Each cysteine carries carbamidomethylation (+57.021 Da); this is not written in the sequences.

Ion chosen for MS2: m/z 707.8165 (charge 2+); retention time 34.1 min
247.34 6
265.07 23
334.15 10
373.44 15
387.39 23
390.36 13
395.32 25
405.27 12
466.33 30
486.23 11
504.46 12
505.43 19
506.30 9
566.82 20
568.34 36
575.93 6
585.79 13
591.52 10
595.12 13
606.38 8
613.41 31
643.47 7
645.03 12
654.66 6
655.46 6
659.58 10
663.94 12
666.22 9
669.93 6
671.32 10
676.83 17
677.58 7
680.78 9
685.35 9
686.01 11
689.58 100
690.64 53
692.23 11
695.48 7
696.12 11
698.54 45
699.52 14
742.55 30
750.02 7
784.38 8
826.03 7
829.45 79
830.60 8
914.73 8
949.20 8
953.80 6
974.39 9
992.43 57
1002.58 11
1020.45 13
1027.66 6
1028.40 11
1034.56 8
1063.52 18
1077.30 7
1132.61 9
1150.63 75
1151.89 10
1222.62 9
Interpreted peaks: y3 at 395.32 | y4 at 466.33 | y5 at 613.41 | y6 at 742.55 | y7 at 829.45 | y8 at 992.43 | y9 at 1063.52 | y10 at 1150.63 | y10++ at 575.93 | b2 at 265.07 | b9 at 1020.45 | b10 at 1077.30 | y10-H2O at 1132.61 | b2-H2O at 247.34 | b3-H2O at 334.15 | b4-H2O at 405.27 | b5-H2O at 568.34 | b6-H2O at 655.46 | b7-H2O at 784.38 | b9-H2O at 1002.58 | b11-H2O at 1222.62 | precursor-H2O++ at 698.54 | y7 M+1 at 830.60
Best candidate: YTSAYSEFAGYR
Confidence: 0.99
Modifications: none
Elemental formula: C65H87N15O21
Theoretical neutral mass: 1413.6201 Da
Error: -1.2 ppm
Share of listed intensity explained: 49%
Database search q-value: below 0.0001
Observed mass: 1413.618 Da
Residues whose order the peaks leave open: Y1-T2, Y11-R12

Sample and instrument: The sample comes from Verticillium longisporum. The study compares the secreted proteins (exoproteome) of the vascular plant pathogen Verticillium longisporum grown in different media, including non-plant media, pectin-rich simulated xylem medium and xylem sap extracted from Brassica napus. Pre-grown mycelium was shifted into each medium for four days, and supernatant proteins were analysed by gel-based label-free LC-MS/MS. Sample details: strain: Vl43; material: culture supernatant (exoproteome); medium: simulated xylem medium; time: 4 days in test medium after 4 days pre-culture. Digested with trypsin. Run on LTQ Orbitrap Velos, fragmented with CID. The fragment scans are low resolution (about ±0.5 m/z).